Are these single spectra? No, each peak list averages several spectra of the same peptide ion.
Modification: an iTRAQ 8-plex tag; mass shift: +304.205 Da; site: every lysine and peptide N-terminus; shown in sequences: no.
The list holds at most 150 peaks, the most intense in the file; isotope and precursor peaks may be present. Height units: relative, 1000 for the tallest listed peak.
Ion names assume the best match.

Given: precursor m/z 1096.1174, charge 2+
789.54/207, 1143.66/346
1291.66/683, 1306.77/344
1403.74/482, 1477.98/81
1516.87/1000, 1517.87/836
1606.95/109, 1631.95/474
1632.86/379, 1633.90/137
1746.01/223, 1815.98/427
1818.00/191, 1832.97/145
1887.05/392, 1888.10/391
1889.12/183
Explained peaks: y10 1143.66, y12 1403.74, y13 1516.87, y14 1631.95, y16 1815.98, b9 1306.77, b14 1832.97, y13 isotope 1517.87, y14 isotope 1632.86
Ranking: {"AALDLIFEEGLENIIAR": "good"}
Order not fixed by the main ion series: A2-L3, I6-F7, G10-I14, I15-R17

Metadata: Organism(s): Arabidopsis thaliana. The spectra were recorded with CID fragmentation. MS2 resolution: low (0.5 m/z tolerance).